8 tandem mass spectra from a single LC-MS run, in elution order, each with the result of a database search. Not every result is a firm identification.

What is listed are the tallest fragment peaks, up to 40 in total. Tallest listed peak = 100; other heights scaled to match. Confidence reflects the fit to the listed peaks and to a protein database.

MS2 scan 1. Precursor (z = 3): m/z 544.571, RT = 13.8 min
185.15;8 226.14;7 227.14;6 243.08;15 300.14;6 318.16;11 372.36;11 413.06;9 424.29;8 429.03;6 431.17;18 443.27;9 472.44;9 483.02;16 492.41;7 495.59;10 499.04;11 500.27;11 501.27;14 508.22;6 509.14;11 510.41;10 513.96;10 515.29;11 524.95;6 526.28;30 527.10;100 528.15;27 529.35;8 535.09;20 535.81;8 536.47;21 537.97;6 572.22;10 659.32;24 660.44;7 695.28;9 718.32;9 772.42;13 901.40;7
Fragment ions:
b10^2+ 501.27
b4-H2O 429.03
b10-H2O^2+ 492.41
b2-H2O or y3^2+ 185.15
y6 or b7 718.32
Peptide call: DSEDSAIPVSM(+15.99)DGHR
Estimated probability: 0.90
PTMs: oxidation on M11
Molecular formula: C64H102N20O28S
Protein match: Cell adhesion molecule DSCAML1 (DSCAML1, Q8TD84)
Species: Homo sapiens
Precursor neutral mass: 1630.691 Da

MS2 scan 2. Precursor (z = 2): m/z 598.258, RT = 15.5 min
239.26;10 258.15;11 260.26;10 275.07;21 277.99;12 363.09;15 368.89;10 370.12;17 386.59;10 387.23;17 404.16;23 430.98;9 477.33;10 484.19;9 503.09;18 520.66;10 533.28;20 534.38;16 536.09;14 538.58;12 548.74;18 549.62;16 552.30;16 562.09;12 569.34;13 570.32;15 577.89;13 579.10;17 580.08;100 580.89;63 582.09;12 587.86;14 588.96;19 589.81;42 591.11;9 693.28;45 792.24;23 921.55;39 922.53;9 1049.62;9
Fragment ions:
y2 260.26
y5 533.28
y6 693.28
y7 792.24
y8 921.55
b2 275.07
b3 404.16
b4 503.09
b2-NH3 or y5-H2O^2+ 258.15
y8 isotope 922.53
Peptide call: NC(+57.02)EVC(+57.02)GSEIK
Estimated probability: 0.99
PTMs: carbamidomethylation on C2 and carbamidomethylation on C5
Molecular formula: C46H78N14O19S2
Protein match: DBF4-type zinc finger-containing protein 2 (ZDBF2, Q9HCK1)
Species: Homo sapiens
Precursor neutral mass: 1194.501 Da

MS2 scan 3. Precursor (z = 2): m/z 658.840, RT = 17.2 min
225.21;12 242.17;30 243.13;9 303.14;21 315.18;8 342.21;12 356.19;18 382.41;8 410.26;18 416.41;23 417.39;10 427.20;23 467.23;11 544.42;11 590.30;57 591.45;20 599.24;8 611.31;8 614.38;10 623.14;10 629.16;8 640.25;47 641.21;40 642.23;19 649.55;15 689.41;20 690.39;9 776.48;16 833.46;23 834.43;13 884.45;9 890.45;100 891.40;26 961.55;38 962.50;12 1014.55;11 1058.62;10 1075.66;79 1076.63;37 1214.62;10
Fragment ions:
y2 303.14
y5 590.30
y8 833.46
y9 961.55
b4 243.13
b5 356.19
b7 599.24
b12 1014.55
b4-H2O 225.21
b6-NH3 467.23
y5 isotope 591.45
y8 isotope 834.43
y9 isotope 962.50
Peptide call: GGGALKDGAGMVQR
Estimated probability: 0.90
PTMs: none
Molecular formula: C53H93N19O18S
Protein match: SH2B adapter protein 1 (SH2B1, Q9NRF2)
Species: Homo sapiens
Precursor neutral mass: 1315.665 Da

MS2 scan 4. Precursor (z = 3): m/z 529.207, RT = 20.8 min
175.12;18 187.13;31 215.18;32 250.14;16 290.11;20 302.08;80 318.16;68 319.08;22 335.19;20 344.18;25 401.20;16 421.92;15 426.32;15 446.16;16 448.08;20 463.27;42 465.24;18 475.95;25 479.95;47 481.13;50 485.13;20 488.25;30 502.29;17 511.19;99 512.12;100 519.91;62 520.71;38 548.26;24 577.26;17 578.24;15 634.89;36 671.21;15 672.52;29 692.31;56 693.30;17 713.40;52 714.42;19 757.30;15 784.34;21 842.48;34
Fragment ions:
y1 175.12
y6 692.31
y11^2+ 634.89
b3 318.16
b8^2+ 448.08
b10^2+ 548.26
b4-H2O 401.20
a3 or b5^2+ 290.11
y6 isotope 693.30
Peptide call: DSDTC(+57.02)VSESNDNSR
Estimated probability: 0.60
Precursor neutral mass: 1584.599 Da

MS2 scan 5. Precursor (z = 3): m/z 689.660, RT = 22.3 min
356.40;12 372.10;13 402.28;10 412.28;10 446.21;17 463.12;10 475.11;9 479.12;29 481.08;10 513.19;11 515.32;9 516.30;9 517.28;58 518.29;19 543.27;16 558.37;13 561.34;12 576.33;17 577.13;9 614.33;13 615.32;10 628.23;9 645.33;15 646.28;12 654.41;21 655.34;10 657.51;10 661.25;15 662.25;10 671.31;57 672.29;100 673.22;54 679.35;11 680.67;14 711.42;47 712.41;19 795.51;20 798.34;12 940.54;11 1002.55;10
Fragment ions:
y4 446.21
y5 517.28
y6 614.33
y7 711.42
y7^2+ 356.40
y8 798.34
b11 940.54
y5 isotope 518.29
y7 isotope 712.41
Peptide call: GAAPEGDSAALAEESPPAPSSR
Estimated probability: 0.90
PTMs: none
Molecular formula: C85H135N25O35
Protein match: Ras-associating and dilute domain-containing protein (RADIL, Q96JH8)
Species: Homo sapiens
Precursor neutral mass: 2065.958 Da

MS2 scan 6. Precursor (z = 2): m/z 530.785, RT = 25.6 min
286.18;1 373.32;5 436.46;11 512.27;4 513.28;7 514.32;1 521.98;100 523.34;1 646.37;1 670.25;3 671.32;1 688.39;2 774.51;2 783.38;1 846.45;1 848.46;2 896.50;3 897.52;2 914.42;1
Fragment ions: no ion series assigned
Peptide call: unassigned
Precursor neutral mass: 1059.555 Da

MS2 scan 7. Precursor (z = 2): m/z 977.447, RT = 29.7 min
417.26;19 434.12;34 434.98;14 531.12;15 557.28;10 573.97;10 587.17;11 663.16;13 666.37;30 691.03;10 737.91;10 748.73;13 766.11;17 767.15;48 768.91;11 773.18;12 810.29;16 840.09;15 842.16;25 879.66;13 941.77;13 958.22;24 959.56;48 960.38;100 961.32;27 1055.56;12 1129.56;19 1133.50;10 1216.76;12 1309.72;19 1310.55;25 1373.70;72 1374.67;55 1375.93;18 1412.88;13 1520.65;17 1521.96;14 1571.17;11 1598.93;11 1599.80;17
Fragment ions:
y8 959.56
y10 1129.56
y12 1373.70
y13 1520.65
b3 434.12
y9-NH3 1055.56
y12 isotope 1374.67
Peptide call: C(+57.02)C(+57.02)LFPFGLHC(+57.02)TGM(+15.99)PIK
Estimated probability: 0.90
PTMs: carbamidomethylation on C1, carbamidomethylation on C2, carbamidomethylation on C10 and oxidation on M13
Molecular formula: C86H132N22O22S4
Protein match: Leucine--tRNA ligase, cytoplasmic (LARS1, Q9P2J5)
Species: Homo sapiens
Precursor neutral mass: 1952.879 Da

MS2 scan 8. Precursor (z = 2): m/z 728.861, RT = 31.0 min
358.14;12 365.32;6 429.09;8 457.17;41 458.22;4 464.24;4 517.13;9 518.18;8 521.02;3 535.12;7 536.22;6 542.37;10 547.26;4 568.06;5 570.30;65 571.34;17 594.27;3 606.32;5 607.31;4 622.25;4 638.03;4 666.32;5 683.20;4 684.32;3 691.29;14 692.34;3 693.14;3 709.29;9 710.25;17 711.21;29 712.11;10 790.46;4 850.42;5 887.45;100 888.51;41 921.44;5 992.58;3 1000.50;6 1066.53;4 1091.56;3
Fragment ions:
y6 691.29
y7 790.46
y8 887.45
y9 1000.50
b3 358.14
b4 457.17
b5 570.30
a4 429.09
a5 542.37
b4 isotope 458.22
b5 isotope 571.34
y6 isotope 692.34
y8 isotope 888.51
Peptide call: (-17.03)-QVM(+15.99)VIPVGPTC(+57.02)EK
Estimated probability: 0.90
PTMs: cyclisation to pyroglutamate on the N-terminus, oxidation on M3 and carbamidomethylation on C11
Molecular formula: C63H105N15O20S2
Protein match: Threonine--tRNA ligase 2, cytoplasmic (TARS3, A2RTX5)
Species: Homo sapiens
Precursor neutral mass: 1455.707 Da

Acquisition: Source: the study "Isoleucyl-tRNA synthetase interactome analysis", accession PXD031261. The analysed material came from Homo sapiens. Sample details: strain: HEK293T; material: cells (anti-Flag affinity purification eluate); treatment: bait: Flag-tagged IARS1 construct; extract: anti-Flag immunoprecipitation, in-gel trypsin digest. The enzyme used for digestion was trypsin. Tandem mass spectra were obtained on Orbitrap Fusion Lumos. The fragment scans are low resolution (about ±0.5 m/z).